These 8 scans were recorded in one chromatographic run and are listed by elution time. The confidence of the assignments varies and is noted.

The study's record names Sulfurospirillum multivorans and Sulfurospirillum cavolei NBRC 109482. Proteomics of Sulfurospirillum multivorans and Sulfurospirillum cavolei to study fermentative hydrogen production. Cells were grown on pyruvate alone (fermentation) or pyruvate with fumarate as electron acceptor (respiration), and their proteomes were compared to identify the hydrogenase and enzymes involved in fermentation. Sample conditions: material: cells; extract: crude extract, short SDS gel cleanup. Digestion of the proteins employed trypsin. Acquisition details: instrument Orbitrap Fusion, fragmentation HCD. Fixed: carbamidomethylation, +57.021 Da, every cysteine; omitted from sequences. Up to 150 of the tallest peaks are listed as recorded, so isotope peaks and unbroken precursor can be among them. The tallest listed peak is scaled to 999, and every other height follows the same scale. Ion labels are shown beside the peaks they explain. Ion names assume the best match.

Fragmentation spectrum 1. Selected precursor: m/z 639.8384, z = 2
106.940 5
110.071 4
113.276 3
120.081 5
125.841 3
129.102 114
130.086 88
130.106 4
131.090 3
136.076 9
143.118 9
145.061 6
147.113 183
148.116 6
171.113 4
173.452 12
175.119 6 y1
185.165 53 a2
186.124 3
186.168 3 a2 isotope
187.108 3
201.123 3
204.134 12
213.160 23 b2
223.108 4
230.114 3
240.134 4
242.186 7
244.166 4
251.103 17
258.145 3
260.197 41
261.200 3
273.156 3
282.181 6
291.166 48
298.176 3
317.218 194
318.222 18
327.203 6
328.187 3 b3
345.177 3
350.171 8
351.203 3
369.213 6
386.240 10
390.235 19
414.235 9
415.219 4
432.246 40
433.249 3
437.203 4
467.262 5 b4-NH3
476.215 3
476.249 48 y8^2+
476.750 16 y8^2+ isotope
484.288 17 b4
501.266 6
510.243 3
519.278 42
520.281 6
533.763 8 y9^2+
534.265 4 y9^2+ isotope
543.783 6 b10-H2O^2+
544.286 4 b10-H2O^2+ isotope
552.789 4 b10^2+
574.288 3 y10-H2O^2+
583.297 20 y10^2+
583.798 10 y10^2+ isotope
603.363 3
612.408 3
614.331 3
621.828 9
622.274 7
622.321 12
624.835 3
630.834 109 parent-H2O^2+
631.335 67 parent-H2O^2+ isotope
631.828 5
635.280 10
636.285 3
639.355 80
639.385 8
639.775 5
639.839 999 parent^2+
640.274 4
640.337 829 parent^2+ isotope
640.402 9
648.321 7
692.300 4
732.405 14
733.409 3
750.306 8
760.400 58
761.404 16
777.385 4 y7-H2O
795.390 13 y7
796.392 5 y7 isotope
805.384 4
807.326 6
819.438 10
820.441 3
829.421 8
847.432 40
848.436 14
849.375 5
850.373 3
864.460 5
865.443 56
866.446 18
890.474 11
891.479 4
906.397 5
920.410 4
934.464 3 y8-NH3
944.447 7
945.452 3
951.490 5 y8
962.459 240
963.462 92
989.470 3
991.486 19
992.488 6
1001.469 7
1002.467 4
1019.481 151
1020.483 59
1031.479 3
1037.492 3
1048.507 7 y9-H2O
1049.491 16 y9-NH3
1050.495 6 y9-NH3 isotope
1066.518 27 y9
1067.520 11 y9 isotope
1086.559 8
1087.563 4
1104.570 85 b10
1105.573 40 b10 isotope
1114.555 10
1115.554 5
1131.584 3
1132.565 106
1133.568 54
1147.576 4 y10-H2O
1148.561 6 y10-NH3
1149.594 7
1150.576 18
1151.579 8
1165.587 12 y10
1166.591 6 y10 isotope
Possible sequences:
1. LVDRVVM[+15.9949]GMSR (40%)
2. LVDRVVMGM[+15.9949]SR (15%)

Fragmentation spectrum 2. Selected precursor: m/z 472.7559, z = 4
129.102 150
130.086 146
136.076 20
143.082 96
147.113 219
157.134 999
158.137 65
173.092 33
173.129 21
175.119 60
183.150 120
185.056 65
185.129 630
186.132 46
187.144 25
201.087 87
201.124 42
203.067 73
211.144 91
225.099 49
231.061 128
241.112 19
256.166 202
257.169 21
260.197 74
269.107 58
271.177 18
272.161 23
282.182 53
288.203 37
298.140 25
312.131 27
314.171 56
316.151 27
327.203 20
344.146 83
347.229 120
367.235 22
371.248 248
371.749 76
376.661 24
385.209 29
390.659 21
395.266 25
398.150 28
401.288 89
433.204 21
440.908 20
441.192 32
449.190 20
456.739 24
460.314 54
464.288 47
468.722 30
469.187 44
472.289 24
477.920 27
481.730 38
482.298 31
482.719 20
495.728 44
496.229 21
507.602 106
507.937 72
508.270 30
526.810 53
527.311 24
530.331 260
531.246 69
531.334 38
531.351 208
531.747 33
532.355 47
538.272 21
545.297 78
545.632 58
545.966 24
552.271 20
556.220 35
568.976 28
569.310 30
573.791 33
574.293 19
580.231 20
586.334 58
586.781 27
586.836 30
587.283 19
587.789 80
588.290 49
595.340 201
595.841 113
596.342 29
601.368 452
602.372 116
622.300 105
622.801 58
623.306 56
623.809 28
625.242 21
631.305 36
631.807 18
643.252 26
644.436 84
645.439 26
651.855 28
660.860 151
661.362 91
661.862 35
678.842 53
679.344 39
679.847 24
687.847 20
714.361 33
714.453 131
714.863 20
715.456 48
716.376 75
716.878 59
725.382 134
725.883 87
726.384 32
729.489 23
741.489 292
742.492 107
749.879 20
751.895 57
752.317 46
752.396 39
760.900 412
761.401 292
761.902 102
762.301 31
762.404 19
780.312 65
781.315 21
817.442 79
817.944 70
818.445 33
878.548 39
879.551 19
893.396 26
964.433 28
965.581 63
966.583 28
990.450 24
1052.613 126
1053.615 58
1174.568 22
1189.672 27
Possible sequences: not identified

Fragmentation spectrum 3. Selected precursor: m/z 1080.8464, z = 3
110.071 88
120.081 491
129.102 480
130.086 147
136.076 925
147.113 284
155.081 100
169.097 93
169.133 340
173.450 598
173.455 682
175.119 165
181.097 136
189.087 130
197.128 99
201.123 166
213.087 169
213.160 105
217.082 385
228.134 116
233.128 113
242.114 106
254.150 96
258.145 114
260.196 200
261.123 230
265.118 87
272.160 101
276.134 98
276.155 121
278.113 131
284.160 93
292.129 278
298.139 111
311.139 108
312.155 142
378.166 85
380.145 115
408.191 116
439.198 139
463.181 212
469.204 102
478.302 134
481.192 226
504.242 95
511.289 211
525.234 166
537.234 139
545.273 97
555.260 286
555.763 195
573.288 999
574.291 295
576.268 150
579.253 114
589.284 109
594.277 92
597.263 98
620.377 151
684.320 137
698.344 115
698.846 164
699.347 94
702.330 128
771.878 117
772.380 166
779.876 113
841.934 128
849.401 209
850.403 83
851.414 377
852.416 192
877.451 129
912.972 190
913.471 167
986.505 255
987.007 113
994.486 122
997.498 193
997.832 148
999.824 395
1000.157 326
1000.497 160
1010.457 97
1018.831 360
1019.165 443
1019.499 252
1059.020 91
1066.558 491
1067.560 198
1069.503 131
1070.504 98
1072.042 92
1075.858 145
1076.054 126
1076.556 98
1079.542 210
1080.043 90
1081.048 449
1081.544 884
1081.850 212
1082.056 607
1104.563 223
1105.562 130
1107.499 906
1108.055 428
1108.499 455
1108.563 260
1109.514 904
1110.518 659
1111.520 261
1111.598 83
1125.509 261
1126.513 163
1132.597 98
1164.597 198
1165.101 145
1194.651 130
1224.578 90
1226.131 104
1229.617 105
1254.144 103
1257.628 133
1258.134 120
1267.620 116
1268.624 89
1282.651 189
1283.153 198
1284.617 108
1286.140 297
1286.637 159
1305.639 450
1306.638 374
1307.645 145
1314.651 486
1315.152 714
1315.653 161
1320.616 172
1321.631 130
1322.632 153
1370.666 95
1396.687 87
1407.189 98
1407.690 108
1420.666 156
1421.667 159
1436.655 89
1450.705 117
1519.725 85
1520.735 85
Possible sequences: none found

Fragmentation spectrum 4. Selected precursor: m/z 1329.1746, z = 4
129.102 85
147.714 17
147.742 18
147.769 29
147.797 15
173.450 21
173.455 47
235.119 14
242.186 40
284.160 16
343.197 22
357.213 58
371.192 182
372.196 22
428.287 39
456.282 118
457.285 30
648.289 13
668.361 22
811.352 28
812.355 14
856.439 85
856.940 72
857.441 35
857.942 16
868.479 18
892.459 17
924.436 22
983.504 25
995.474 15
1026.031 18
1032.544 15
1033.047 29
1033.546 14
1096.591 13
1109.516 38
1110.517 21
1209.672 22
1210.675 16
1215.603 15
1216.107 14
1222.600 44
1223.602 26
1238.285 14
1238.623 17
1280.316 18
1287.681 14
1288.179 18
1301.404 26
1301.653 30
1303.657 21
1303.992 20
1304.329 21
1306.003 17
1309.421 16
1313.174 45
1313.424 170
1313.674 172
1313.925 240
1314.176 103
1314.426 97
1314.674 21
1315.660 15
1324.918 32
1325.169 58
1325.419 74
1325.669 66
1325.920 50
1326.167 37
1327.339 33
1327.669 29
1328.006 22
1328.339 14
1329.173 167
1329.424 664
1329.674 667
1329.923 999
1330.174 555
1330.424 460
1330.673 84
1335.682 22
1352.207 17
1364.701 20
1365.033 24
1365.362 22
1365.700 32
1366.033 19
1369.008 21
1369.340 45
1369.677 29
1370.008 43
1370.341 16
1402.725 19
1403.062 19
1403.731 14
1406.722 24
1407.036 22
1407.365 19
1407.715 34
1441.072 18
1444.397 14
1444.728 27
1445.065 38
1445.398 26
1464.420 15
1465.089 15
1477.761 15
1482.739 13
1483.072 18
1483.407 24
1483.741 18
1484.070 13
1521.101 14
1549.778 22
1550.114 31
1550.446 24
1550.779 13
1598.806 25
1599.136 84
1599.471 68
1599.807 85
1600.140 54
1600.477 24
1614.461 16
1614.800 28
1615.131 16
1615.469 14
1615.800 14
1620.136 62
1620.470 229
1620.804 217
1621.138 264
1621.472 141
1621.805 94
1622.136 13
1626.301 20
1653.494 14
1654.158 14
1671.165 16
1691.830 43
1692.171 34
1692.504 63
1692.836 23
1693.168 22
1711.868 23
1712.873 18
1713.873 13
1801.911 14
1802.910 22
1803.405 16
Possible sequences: not identified

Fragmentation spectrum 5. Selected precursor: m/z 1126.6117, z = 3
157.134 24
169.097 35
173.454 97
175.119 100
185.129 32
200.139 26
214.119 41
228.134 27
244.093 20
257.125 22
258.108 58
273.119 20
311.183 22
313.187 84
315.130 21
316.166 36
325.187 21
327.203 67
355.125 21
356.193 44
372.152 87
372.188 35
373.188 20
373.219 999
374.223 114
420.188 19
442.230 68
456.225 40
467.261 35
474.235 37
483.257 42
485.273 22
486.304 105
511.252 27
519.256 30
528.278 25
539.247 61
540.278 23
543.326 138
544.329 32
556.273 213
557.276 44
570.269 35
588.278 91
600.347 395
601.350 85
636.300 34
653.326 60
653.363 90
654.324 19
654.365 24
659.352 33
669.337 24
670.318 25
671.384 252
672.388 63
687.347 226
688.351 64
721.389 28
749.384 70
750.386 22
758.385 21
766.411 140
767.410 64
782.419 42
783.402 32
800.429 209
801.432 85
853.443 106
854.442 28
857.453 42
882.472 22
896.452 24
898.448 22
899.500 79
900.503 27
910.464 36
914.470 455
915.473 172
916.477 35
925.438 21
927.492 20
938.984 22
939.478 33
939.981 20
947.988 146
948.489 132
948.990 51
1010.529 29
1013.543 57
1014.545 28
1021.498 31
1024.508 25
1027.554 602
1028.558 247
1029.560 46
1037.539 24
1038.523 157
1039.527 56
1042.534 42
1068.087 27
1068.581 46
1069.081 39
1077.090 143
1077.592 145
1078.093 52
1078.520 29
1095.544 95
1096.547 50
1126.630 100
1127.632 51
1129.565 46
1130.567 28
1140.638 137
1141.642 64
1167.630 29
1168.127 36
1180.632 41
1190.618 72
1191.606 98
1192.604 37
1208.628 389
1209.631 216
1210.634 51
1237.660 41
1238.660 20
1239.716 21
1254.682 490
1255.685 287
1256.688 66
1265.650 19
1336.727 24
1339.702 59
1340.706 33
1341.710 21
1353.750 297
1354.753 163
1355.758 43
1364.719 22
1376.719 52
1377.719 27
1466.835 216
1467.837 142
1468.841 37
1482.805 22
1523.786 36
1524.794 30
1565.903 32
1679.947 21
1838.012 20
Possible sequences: no confident match

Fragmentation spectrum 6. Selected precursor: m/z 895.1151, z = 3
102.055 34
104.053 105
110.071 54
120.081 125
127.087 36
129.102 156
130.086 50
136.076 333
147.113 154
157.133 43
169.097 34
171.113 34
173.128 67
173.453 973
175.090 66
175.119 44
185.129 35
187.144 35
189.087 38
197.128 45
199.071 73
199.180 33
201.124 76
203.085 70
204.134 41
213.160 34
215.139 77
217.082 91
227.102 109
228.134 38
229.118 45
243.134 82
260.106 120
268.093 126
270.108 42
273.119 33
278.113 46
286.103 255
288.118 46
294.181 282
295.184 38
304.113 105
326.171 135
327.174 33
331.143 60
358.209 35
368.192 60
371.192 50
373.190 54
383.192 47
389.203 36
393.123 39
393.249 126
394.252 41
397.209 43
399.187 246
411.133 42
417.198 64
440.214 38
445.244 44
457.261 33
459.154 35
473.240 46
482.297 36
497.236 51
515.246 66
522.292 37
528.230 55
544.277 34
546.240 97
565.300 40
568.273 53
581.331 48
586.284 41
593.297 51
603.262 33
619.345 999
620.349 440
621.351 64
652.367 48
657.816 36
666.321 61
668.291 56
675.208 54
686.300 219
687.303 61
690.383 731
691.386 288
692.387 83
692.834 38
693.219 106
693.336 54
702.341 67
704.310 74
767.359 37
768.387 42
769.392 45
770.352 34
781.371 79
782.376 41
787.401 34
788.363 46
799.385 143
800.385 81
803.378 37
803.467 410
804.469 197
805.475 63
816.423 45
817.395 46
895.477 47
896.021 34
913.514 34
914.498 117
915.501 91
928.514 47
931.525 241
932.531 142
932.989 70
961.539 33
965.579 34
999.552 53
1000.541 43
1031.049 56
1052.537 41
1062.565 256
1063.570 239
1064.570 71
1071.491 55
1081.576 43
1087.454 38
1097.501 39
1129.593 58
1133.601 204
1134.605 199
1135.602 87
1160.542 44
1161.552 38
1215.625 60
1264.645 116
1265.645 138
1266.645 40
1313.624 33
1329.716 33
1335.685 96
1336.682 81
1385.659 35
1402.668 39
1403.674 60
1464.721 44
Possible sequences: unassigned

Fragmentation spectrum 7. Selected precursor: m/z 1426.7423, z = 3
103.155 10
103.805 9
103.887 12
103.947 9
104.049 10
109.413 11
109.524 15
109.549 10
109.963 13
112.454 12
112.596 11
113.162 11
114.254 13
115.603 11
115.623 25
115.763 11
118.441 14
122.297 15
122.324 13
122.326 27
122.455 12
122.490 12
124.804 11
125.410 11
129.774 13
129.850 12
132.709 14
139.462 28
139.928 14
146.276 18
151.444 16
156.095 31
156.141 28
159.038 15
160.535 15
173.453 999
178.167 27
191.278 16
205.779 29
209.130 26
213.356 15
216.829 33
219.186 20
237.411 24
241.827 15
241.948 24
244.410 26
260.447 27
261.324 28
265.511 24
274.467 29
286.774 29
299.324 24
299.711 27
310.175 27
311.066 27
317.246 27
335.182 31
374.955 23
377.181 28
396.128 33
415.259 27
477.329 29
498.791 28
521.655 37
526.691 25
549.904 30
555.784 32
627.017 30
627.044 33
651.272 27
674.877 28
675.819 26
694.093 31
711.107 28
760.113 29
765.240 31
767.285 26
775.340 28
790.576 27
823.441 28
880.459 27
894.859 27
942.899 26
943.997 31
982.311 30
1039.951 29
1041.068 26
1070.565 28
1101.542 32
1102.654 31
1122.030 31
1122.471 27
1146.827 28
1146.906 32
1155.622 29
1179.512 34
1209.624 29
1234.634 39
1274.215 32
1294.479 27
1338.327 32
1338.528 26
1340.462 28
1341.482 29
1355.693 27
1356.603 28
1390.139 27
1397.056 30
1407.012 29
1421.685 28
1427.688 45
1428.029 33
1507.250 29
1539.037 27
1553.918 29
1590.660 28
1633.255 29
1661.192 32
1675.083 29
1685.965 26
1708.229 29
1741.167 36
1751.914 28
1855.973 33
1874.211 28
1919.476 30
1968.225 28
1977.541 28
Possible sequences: no reliable match

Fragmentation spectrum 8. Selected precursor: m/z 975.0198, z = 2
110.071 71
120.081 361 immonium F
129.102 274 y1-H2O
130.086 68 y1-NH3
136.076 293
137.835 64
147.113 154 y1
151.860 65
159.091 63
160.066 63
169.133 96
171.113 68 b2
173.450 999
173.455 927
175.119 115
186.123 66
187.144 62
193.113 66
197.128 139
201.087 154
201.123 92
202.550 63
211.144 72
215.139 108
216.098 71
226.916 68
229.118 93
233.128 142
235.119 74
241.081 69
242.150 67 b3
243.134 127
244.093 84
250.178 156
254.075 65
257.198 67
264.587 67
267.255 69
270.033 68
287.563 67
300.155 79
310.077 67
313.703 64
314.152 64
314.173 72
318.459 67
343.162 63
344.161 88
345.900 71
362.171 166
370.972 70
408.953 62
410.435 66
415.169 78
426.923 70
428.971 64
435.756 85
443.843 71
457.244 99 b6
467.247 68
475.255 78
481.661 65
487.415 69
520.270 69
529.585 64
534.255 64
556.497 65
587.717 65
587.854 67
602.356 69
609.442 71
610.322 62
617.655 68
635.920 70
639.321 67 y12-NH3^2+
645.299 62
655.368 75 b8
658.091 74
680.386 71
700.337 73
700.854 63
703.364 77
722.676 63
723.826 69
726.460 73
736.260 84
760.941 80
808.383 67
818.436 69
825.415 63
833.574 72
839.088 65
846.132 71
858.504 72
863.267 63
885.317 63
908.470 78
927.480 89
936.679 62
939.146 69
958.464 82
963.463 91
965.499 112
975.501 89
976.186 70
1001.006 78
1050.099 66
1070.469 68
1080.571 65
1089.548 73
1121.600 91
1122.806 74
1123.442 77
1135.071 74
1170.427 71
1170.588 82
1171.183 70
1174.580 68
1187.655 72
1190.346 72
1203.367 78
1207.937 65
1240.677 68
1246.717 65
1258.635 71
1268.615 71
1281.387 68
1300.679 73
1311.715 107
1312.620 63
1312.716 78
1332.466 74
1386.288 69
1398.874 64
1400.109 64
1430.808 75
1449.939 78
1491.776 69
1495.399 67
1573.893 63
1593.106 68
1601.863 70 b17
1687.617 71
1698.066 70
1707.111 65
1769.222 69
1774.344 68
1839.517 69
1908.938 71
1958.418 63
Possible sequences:
1. LGASGAVVSLFIADKGDNSK (40%)
2. PYTLYAGNLFSAQVLYK with an M+1 precursor (20%)